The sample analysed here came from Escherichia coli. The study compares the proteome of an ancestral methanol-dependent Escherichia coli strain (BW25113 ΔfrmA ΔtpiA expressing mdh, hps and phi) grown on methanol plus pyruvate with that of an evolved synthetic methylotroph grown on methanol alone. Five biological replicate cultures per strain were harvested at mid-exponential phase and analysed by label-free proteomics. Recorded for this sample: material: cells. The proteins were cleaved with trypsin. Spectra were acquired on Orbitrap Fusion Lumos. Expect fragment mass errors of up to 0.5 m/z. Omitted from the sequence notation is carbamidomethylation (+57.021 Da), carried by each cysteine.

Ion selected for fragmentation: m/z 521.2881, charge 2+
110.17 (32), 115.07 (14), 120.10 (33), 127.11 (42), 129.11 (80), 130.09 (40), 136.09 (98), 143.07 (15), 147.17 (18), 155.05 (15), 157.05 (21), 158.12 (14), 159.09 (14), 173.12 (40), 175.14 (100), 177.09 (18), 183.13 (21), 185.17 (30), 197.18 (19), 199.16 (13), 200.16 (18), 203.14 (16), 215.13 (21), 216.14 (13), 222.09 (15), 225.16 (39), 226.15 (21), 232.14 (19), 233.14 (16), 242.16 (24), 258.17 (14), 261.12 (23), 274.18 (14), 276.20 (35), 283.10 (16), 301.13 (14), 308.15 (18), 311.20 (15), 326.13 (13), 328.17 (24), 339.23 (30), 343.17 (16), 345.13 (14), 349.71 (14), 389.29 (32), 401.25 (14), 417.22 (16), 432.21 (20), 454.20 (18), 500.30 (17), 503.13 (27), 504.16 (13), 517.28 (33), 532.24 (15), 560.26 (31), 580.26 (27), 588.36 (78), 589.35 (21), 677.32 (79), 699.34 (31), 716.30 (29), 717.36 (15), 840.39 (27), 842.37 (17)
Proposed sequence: [Gln->pyro-Glu]-QTLQAQLTR (high, 98%)
Mods: cyclisation to pyroglutamate on the N-terminus
Cleavages seen: 6 of 8
Observed mass: 1040.562 Da
Residues the ladder does not order: Q1-L3
Fragment ions: 175.14 (y1); 588.36 (y5); 276.20 (y2); 517.28 (y4); 389.29 (y3); 185.17 (a2); 716.30 (y6); 589.35 (y5 isotope); 308.15 (b3-18); 454.20 (b4); 500.30 (y4-17); 717.36 (y6 isotope); 258.17 (y2-18); 326.13 (b3)